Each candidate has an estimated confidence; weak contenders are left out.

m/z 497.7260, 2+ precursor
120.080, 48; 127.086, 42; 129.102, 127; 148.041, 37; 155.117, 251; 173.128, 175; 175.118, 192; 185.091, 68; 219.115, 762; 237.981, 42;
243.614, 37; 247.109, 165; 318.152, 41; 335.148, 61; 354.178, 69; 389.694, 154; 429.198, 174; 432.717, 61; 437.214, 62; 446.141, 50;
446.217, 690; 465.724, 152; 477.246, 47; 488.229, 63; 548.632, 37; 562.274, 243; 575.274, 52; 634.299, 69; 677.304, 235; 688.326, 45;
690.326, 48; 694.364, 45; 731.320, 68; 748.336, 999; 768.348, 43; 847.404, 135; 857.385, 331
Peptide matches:
1. M(ox)VADNLC(cam)R (99%)
Share of listed intensity explained: 50%
Cleavages seen: 6 of 7
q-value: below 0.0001
Taxon: Caenorhabditis elegans
Residues the ladder does not order: N5-L6
Assignments: y1 (175.12); y2 (335.15); y4 (562.27); y5 (677.30); y6 (748.34); y7 (847.40); b2 (247.11); a2 (219.12); prec-CH4SO++ (465.72)

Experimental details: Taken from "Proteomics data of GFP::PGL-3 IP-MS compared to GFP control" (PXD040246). Taxon: Caenorhabditis elegans. Conditions of this sample: material: embryos; treatment: heat stress (26 °C); extract: GFP-Trap immunoprecipitation. Proteins were cut into peptides with trypsin. Instrument = Orbitrap Exploris 480; fragmentation = HCD.